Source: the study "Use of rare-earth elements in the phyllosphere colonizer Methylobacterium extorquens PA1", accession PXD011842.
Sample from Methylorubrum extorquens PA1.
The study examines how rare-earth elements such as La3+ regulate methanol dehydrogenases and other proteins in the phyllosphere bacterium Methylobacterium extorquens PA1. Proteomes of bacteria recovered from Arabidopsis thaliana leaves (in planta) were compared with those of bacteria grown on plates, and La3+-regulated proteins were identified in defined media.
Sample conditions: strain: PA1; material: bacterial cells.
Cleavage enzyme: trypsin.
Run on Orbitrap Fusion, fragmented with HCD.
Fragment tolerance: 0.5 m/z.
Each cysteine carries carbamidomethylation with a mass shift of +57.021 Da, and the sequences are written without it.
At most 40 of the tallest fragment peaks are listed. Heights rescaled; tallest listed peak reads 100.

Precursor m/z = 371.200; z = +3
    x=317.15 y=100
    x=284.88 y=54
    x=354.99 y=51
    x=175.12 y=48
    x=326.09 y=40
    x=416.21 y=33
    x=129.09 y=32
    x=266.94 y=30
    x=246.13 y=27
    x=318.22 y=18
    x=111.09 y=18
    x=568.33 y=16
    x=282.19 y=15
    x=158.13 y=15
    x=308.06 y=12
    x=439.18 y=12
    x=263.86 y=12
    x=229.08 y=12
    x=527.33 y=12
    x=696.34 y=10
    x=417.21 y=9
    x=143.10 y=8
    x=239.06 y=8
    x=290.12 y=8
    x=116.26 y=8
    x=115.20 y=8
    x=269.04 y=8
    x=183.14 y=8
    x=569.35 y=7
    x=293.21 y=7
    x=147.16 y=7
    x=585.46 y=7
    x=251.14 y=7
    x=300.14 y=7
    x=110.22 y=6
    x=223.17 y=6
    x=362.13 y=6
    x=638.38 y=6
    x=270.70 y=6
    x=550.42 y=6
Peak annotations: 317.15 = y3 | 284.88 = b5^2+ | 175.12 = y1 | 326.09 = b3 | 416.21 = y4 | 246.13 = y2 | 568.33 = b5 | 158.13 = y1-NH3 | 308.06 = b3-H2O | 439.18 = b4 | 229.08 = y2-NH3 | 696.34 = b6 | 417.21 = y4 M+1 | 569.35 = b5 M+1 | 300.14 = y3-NH3
Assignment: STHIEQVAAR (confident)
Chemical formula: C46H78N16O16
Share of listed intensity explained: 57%
Bond coverage: 7 of 9
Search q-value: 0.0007
Protein: Cobaltochelatase subunit CobS (cobS, A0A1S1NV46)
Location: 77-86
Order not fixed by the main ion series: S1-H3